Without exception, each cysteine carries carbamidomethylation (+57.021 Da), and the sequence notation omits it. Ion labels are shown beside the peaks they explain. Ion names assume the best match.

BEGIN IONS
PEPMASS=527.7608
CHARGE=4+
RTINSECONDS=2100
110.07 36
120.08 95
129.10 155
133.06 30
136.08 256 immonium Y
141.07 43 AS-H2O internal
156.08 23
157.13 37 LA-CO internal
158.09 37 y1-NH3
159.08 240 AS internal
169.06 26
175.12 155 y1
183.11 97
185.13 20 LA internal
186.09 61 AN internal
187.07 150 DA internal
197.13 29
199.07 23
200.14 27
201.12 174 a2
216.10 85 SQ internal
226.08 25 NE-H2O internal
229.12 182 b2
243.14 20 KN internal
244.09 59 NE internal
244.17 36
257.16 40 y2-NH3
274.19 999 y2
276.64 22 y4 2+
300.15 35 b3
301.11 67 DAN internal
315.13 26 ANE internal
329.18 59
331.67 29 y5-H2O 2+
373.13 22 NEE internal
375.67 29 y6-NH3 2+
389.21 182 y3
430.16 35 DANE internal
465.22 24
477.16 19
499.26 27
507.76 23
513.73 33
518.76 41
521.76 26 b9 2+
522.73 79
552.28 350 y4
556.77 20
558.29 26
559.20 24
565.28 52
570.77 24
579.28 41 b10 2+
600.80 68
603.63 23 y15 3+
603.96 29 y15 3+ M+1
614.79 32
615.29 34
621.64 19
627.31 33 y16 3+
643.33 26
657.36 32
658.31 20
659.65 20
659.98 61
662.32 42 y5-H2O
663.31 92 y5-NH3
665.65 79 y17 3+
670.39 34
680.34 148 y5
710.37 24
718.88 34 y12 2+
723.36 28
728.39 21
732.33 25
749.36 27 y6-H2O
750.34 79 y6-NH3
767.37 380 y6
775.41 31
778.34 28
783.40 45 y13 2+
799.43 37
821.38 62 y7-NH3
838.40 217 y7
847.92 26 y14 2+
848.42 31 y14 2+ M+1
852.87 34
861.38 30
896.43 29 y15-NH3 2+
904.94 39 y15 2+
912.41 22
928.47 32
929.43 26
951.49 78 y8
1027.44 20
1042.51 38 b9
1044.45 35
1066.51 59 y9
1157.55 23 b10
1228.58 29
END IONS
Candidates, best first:
1) IDANEEKNKDLASQYDVR	confident, 99%
Chemical formula: C88H142N26O34
Theoretical neutral mass: 2107.0182 Da
Error: -1.9 ppm
Bonds covered: 15 of 17
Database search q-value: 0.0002
Measured neutral mass: 2107.014 Da

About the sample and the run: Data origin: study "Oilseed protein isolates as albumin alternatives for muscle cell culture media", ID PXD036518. The sample: organism: Glycine max; material: soybean protein isolate; extract: alkaline extraction, acid precipitation, soluble at pH 7.2, ultrafiltration 3 kDa. The protein sample was treated with trypsin for digestion. The fragmentation method was HCD, and the measurements were made on Orbitrap Exploris 480.